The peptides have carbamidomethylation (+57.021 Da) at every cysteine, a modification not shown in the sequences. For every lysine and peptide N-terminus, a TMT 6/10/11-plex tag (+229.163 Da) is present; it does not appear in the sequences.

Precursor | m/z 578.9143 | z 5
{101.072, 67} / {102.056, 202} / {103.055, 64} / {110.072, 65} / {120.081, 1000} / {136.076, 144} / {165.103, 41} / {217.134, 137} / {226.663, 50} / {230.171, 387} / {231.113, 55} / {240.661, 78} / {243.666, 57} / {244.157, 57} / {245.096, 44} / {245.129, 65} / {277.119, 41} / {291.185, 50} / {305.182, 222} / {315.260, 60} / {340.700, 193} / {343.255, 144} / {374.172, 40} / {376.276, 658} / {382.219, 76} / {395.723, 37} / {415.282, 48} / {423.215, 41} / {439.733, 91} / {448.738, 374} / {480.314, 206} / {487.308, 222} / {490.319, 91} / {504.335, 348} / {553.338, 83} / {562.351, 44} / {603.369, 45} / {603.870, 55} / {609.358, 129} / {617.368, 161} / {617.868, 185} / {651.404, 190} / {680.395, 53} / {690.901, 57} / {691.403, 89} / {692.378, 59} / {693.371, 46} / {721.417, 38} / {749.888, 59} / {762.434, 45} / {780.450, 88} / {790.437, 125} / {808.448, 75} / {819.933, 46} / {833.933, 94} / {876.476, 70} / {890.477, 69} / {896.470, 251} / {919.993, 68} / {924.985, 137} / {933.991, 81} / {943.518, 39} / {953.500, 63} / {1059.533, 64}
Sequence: LHEATDYPWRPALSPFEFQK (prob. 0.99)
Modifications: only the fixed ones; Error: +4.6 ppm; Bonds covered: 14 of 19; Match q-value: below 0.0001; Protein match: Laminin subunit gamma-1 (Lamc1, P02468); Neutral mass: 2889.535 Da; Order not shown by the fragments: T5-D6, P8-R10, P11-A12, P15-F16
Fragment assignments: 101.072 -> Imm-Q, 102.056 -> Imm-E, 110.072 -> Imm-H, 120.081 -> Imm-F, 136.076 -> Imm-Y, 217.134 -> internal PF-CO, 230.171 -> whole tag, 240.661 -> b2++, 244.157 -> y2-NH3++, 245.129 -> internal PF, 277.119 -> internal FE, 305.182 -> b3++, 315.260 -> a1, 340.700 -> b4++, 343.255 -> b1, 374.172 -> internal PFE, 376.276 -> y1, 382.219 -> b5-H2O++, 439.733 -> b6-H2O++, 448.738 -> b6++, 480.314 -> b2, 487.308 -> y2-NH3, 504.335 -> y2, 609.358 -> b3, 651.404 -> y3, 680.395 -> b4, 721.417 -> internal PWRPAL, 749.888 -> b10++, 762.434 -> y4-H2O, 780.450 -> y4, 833.933 -> b12++, 890.477 -> b13++, 896.470 -> b6, 924.985 -> b14-H2O++, 933.991 -> b14++, 1059.533 -> b7

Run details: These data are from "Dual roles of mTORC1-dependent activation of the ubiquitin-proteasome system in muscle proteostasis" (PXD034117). Taxon: Mus musculus. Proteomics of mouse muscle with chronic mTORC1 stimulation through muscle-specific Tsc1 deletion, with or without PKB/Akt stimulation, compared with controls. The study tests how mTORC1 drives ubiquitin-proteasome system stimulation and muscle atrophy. Conditions of this sample: material: skeletal muscle. Proteolytic enzyme: trypsin. Note that the instrument was Q Exactive HF.